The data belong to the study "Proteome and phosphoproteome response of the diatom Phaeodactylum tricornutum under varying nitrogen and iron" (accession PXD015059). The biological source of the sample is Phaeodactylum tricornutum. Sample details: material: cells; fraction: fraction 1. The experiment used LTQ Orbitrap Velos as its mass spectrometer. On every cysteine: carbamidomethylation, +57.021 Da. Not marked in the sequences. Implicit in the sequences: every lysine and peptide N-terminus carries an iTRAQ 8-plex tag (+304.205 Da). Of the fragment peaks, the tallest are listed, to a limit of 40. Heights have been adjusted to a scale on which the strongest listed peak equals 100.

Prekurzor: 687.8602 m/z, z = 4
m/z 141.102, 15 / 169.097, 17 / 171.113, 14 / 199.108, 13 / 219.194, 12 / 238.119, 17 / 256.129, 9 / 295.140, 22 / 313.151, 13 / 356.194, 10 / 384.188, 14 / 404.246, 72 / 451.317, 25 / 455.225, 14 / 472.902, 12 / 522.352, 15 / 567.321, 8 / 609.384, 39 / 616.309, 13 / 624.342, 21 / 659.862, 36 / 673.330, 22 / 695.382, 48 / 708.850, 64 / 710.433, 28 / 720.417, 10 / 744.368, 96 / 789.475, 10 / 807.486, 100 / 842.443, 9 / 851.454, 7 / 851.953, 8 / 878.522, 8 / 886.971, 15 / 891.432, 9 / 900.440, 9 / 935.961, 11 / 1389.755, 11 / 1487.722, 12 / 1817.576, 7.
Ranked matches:
#1 RGSS[Phospho]LFAQGGAAPASGAAPTSAK | likely, 65%
#2 RGS[Phospho]SLFAQGGAAPASGAAPTSAK | long shot, 35%
Measured neutral mass: 2747.412 Da
Assigned peaks under the best match:
451.317 y1
522.352 y2
609.384 y3
710.433 y4
807.486 y5
404.246 y5 2+
878.522 y6
616.309 b8 2+
673.330 b10 2+
708.850 b11 2+
1487.722 b12
744.368 b12 2+
900.440 b16 2+
935.961 b17 2+
789.475 y5-H2O
567.321 b8-H3PO4 2+
624.342 b10-H3PO4 2+
659.862 b11-H3PO4 2+
1389.755 b12-H3PO4
695.382 b12-H3PO4 2+
851.454 b16-H3PO4 2+
891.432 b16-H2O 2+
886.971 b17-H3PO4 2+
141.102 int(AP-CO)
169.097 int(AP)
171.113 int(PT-CO)
199.108 int(PT)
238.119 int(PAS-H2O)
256.129 int(PAS)
313.151 int(PASG)
384.188 int(PASGA)
455.225 int(PASGAA)
851.953 b16-H3PO4 2+ 13C